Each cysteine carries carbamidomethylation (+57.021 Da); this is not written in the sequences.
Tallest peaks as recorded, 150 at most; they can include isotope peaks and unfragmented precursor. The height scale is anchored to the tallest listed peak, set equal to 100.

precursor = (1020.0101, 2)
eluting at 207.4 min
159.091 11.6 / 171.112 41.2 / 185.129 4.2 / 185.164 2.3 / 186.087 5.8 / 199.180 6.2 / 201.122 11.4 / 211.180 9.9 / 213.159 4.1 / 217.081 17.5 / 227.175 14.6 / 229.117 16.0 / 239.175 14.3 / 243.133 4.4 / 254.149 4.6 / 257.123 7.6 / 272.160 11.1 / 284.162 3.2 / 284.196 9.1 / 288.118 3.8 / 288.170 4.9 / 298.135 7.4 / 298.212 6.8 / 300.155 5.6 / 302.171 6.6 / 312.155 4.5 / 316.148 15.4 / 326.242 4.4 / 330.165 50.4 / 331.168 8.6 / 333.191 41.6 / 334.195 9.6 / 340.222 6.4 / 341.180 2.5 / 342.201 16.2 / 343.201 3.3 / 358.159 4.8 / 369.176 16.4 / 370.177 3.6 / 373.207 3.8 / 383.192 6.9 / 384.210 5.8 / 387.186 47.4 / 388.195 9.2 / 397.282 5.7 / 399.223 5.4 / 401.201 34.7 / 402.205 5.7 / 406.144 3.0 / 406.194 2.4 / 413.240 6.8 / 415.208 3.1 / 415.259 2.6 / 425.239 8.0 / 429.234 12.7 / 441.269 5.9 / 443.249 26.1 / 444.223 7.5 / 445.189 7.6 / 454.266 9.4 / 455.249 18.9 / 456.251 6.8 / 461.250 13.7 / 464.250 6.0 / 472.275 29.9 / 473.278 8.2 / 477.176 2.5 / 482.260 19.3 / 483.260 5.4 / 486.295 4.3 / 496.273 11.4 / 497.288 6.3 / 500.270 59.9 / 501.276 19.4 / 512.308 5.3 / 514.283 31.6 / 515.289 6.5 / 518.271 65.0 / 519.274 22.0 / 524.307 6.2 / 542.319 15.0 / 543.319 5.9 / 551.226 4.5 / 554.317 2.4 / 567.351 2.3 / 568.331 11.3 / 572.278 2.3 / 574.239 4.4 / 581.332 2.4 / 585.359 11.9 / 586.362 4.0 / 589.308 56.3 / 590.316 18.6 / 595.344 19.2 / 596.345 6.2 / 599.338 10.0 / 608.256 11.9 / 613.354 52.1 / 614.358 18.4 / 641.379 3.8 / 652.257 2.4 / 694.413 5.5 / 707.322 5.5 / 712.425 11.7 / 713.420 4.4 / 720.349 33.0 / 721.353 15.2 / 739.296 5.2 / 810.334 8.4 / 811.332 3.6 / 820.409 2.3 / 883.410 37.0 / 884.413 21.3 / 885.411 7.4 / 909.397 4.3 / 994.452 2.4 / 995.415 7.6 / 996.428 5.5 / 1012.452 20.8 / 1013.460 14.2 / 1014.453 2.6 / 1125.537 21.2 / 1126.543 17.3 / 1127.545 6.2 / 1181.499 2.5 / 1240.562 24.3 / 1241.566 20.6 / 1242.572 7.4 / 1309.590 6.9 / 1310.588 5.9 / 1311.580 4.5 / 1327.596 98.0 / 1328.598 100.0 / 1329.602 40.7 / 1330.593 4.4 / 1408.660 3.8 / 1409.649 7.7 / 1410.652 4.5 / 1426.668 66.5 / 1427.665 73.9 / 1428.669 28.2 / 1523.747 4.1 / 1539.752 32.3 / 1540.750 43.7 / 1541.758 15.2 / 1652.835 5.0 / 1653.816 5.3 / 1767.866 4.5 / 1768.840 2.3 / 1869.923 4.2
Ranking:
1) AVTDLLVSDLEYMAGQWK [0.99]
Molecular formula: C92H143N21O29S | Calculated mass: 2038.0081 Da | Precursor mass error: -1.2 ppm | Matched intensity: 79% | Cleavages seen: 15 of 17 | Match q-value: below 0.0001 | Observed mass: 2038.006 Da | Residues the ladder does not order: A1-V2, W17-K18
Peak annotations: imm W = 159.091; b2 = 171.112; internal LV-CO = 185.164; internal GQ = 186.087; internal LL-CO = 199.180; internal VT = 201.122; internal LV = 213.159; internal TD = 217.081; internal LL = 227.175; internal DL = 229.117; internal LE = 243.133; b3-H2O = 254.149; internal AGQ = 257.123; b3 = 272.160; internal TDL-H2O = 312.155; internal VTD = 316.148; internal LLV = 326.242; internal TDL = 330.165; internal TDL iso1 = 331.168; y2 = 333.191; y2 iso1 = 334.195; internal DLL = 342.201; internal DLL iso1 = 343.201; internal DLE = 358.159; b4-H2O = 369.176; b4-H2O iso1 = 370.177; b4 = 387.186; internal LEY = 406.194; internal VTDL = 429.234; internal DLLV = 441.269; internal TDLL = 443.249; y3-NH3 = 444.223; internal SDLE = 445.189; y3 = 461.250; a5 = 472.275; a5 iso1 = 473.278; b5-H2O = 482.260; b5-H2O iso1 = 483.260; b5 = 500.270; b5 iso1 = 501.276; y4 = 518.271; y4 iso1 = 519.274; y5-NH3 = 572.278; a6 = 585.359; a6 iso1 = 586.362; y5 = 589.308; y5 iso1 = 590.316; b6-H2O = 595.344; b6-H2O iso1 = 596.345; b6 = 613.354; b6 iso1 = 614.358; b7-H2O = 694.413; b7 = 712.425; y6 = 720.349; y6 iso1 = 721.353; y7 = 883.410; y7 iso1 = 884.413; y7 iso2 = 885.411; y8-H2O = 994.452; y8 = 1012.452; y8 iso1 = 1013.460; y9 = 1125.537; y9 iso1 = 1126.543; y9 iso2 = 1127.545; y10 = 1240.562; y10 iso1 = 1241.566; y10 iso2 = 1242.572; y11-H2O = 1309.590; y11-H2O iso1 = 1310.588; y11 = 1327.596; y11 iso1 = 1328.598; y11 iso2 = 1329.602; y12-H2O = 1408.660; y12-NH3 = 1409.649; y12-NH3 iso1 = 1410.652; y12 = 1426.668; y12 iso1 = 1427.665; y12 iso2 = 1428.669; y13 = 1539.752; y13 iso1 = 1540.750; y13 iso2 = 1541.758; y14 = 1652.835; y15 = 1767.866

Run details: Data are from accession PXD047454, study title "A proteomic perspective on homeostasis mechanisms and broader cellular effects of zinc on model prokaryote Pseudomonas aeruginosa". Source organism: Pseudomonas aeruginosa PAO1. Sample conditions: material: cells; medium: M9 minimal medium; time: 16 h (mid-log phase). Cleaved with trypsin. Instrument for these spectra: Q Exactive.